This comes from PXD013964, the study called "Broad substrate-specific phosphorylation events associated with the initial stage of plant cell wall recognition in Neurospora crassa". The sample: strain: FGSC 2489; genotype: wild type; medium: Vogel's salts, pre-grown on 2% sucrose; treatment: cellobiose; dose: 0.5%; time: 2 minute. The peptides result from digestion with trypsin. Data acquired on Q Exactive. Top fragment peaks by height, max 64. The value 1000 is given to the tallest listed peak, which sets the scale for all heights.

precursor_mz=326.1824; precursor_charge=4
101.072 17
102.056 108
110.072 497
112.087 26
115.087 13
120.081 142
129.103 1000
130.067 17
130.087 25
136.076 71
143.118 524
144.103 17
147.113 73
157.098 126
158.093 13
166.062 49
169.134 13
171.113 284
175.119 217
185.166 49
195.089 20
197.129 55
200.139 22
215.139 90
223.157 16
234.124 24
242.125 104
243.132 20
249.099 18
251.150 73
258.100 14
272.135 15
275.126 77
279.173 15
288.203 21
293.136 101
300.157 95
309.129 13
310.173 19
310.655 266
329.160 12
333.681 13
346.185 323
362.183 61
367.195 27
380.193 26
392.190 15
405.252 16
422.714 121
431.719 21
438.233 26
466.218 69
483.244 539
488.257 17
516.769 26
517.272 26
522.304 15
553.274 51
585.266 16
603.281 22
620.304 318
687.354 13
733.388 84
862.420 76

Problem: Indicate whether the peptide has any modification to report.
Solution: No reportable modification.

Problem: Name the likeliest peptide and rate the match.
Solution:
1. GVIGLEIHHGNR	0.99

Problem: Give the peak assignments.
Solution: 175.119 is y1 +R | 346.185 is y3 +GN | 483.244 is y4 +H | 242.125 is y4^2 | 620.304 is y5 +H | 310.655 is y5^2 | 733.388 is y6 +I | 367.195 is y6^2 | 862.420 is y7 +E | 431.719 is y7^2 | 488.257 is y8^2 +L | 516.769 is y9^2 +G | 157.098 is b2 +GV | 158.093 is y1-NH3 | 272.135 is y2-NH3 | 329.160 is y3-NH3 | 466.218 is y4-NH3 | 603.281 is y5-NH3 | 422.714 is y7-H2O^2 | 129.103 is a2 | 143.118 is int. IG-CO | 171.113 is int. IG | 195.089 is int. HG | 223.157 is int. IH-CO | 251.150 is int. IH | 275.126 is int. HH | 300.157 is int. GLE | 309.129 is int. HGN | 362.183 is int. EIH-H2O | 380.193 is int. EIH | 102.056 is E immonium | 110.072 is H immonium | 112.087 is R-NH3 immonium | 517.272 is y9^2 M+1

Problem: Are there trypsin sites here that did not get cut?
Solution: Missed cleavages: none.

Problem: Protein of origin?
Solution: 60S ribosomal protein L9 (NCU02744, Q7SGA6), residues 51 to 62.

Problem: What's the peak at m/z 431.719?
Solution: For m/z 431.719, the assignment is y7^2: the last 7 residues (EIHHGNR), charge 2+.